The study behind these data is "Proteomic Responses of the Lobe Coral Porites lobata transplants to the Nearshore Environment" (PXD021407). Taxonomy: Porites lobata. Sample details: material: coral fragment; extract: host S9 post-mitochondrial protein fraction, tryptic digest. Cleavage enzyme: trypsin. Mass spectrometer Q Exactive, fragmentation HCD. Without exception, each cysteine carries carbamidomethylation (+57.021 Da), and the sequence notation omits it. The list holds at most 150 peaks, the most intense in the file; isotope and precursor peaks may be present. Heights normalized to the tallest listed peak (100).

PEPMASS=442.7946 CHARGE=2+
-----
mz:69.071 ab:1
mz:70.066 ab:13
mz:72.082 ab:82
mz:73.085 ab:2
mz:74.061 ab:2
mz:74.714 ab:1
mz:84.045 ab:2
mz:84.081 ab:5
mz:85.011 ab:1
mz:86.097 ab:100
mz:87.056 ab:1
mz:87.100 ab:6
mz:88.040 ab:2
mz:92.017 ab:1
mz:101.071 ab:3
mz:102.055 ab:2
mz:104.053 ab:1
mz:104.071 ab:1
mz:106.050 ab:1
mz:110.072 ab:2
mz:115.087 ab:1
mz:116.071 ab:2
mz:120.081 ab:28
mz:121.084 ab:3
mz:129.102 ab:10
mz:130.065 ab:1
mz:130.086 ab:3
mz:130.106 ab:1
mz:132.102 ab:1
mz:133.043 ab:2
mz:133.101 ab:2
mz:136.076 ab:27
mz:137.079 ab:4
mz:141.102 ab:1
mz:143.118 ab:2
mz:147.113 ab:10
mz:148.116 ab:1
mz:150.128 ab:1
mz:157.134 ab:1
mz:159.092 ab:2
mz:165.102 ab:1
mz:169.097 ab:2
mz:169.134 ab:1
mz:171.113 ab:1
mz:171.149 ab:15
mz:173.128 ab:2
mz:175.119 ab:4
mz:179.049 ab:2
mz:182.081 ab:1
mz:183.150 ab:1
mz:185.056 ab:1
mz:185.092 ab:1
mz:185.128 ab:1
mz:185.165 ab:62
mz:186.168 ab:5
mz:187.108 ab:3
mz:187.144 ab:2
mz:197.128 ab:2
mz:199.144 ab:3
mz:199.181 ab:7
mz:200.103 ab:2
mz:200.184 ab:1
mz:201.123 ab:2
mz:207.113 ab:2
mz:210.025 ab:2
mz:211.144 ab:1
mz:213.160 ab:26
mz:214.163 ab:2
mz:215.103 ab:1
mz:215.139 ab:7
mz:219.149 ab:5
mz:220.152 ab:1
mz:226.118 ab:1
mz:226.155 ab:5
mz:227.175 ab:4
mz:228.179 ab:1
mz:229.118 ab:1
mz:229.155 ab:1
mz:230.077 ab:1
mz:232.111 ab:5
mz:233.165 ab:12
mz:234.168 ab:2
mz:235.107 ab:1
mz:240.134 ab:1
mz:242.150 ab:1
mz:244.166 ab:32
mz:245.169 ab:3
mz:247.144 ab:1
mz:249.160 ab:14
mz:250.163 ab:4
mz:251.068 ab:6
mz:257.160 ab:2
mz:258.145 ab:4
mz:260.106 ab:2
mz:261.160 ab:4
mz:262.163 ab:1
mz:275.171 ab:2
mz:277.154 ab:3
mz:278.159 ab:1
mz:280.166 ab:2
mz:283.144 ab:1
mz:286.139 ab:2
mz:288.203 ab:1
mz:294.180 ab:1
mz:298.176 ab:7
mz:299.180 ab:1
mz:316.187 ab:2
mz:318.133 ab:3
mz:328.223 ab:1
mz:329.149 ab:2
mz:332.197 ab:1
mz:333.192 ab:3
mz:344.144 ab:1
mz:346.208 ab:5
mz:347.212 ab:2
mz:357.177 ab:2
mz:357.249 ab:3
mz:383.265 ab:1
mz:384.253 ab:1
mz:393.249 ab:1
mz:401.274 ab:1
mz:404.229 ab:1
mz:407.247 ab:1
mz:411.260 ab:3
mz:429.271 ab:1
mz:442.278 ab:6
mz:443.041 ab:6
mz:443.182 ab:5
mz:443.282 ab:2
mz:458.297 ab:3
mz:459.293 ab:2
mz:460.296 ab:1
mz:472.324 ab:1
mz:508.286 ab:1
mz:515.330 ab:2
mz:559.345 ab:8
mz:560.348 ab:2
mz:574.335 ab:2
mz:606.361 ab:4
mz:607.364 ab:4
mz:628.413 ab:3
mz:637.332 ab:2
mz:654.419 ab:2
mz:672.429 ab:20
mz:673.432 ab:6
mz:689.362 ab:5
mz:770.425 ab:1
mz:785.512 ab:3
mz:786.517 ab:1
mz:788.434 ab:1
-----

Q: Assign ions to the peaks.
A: 86.097 (imm. L/I); 72.082 (imm. V); 185.165 (a2); 244.166 (y2); 213.160 (b2); 672.429 (y6); 70.066 (imm. P); 129.102 (y1-H2O); 147.113 (y1); 559.345 (y5); 298.176 (internal-LTT-H2O); 215.139 (internal-LT); 199.181 (internal-LL-CO); 673.432 (y6 isotope); 87.100 (imm. L/I isotope); 84.081 (imm. K-NH3); 226.155 (y2-H2O); 186.168 (a2 isotope); 227.175 (internal-LL); 130.086 (y1-NH3); 245.169 (y2 isotope); 458.297 (y4); 785.512 (y7); 357.249 (y3); 73.085 (imm. V isotope); 316.187 (internal-LTT); 74.061 (imm. T); 187.144 (internal-LT-CO); 560.348 (y5 isotope); 197.128 (internal-LT-H2O); 214.163 (b2 isotope); 654.419 (y6-H2O); 429.271 (internal-LLTT); 786.517 (y7 isotope); 228.179 (internal-LL isotope); 299.180 (internal-LTT-H2O isotope); 384.253 (y7-H2O²⁺); 328.223 (internal-LLT); 148.116 (y1 isotope); 183.150 (internal-LP-CO); 211.144 (internal-LP); 200.184 (internal-LL-CO isotope); 130.106 (y1-H2O isotope)

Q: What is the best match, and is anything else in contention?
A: {"VLLTTLPK": "near certain, 99%"}

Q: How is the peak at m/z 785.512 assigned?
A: The peak at m/z 785.512 is assigned to y7, which represents the last 7 residues (LLTTLPK), charge 1+.